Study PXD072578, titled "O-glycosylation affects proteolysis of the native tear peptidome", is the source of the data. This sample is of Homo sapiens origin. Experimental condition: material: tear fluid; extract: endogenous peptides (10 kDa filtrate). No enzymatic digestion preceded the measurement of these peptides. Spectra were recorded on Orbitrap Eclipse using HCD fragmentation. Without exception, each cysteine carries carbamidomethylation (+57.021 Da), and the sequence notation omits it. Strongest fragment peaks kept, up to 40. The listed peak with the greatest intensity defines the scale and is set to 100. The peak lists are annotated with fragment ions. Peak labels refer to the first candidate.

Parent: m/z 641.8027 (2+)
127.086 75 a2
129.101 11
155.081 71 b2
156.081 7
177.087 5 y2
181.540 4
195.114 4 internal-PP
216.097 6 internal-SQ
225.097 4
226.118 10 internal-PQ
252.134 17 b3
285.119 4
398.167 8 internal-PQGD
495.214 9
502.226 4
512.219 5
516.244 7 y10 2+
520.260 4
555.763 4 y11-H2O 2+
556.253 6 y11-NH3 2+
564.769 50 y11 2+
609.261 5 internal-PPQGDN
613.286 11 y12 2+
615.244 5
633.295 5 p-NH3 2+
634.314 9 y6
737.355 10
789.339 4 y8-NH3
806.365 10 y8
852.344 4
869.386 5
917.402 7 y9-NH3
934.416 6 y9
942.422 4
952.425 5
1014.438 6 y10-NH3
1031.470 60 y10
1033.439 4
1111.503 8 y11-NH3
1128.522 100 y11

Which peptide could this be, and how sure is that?
GPPPQGDNKSQSA
Posterior probability: 0.99
Lower-ranked matches: none in contention

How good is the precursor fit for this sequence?
We calculate m/z 641.8047, so the error is -3.2 ppm.

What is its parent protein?
Basic salivary proline-rich protein 2 (PRB2, P02812), residues 223 to 235.

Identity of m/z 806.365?
The annotation at m/z 806.365 is y8, which stands for the last 8 residues (GDNKSQSA), charge 1+.